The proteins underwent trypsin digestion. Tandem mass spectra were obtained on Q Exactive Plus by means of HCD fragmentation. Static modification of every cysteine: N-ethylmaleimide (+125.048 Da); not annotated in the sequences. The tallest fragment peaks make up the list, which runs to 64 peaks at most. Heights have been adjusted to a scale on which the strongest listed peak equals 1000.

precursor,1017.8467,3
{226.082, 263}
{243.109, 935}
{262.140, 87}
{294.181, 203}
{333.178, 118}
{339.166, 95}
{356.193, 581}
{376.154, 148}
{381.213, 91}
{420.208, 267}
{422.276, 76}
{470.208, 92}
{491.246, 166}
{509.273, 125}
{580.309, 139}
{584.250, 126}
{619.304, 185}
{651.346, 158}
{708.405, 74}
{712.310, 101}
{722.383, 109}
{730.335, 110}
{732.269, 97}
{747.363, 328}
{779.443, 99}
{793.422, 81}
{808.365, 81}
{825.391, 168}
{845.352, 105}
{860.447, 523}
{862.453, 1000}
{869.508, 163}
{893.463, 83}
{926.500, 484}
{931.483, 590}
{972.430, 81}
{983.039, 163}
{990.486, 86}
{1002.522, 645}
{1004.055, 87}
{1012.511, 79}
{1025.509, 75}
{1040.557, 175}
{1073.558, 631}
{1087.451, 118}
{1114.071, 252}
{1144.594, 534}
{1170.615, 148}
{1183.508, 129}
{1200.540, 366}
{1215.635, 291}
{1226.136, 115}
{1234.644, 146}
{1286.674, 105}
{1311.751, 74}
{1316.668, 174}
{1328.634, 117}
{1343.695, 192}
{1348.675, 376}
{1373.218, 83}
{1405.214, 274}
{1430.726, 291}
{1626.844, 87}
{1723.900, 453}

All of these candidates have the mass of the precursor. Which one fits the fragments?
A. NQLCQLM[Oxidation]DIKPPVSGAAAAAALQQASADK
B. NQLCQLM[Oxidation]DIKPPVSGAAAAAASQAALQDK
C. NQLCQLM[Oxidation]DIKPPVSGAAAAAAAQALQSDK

Best fit: A
The number of matched b and y ions is 37 for A, 31 for B and 31 for C.

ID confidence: 99%
Annotation: b2-NH3 (226.082), b2 (243.109), y2 (262.140), int PPV (294.181), y3 (333.178), b3-NH3 (339.166), b3 (356.193), int LM[Oxidation]D (376.154), int PPVS (381.213), y4 (420.208), int KPPV (422.276), int QLC (470.208), y5 (491.246), int PPVSGA (509.273), b4 (584.250), y6 (619.304), b5 (712.310), y7-NH3 (730.335), y7 (747.363), b6-NH3 (808.365), b6 (825.391), y8 (860.447), y19++ (862.453), y20++ (926.500), y9 (931.483), b7 (972.430), y21++ (983.039), y10 (1002.522), b19++ (1025.509), y22++ (1040.557), y11 (1073.558), b8 (1087.451), y23++ (1114.071), y12 (1144.594), y24++ (1170.615), b9-NH3 (1183.508), b9 (1200.540), y13 (1215.635), y25-NH3++ (1226.136), y25++ (1234.644), y14 (1286.674), b25++ (1316.668), b10 (1328.634), y15 (1343.695), y26++ (1348.675), y27-CH4SO++ (1373.218), y27++ (1405.214), y16 (1430.726), y18 (1626.844), y19 (1723.900)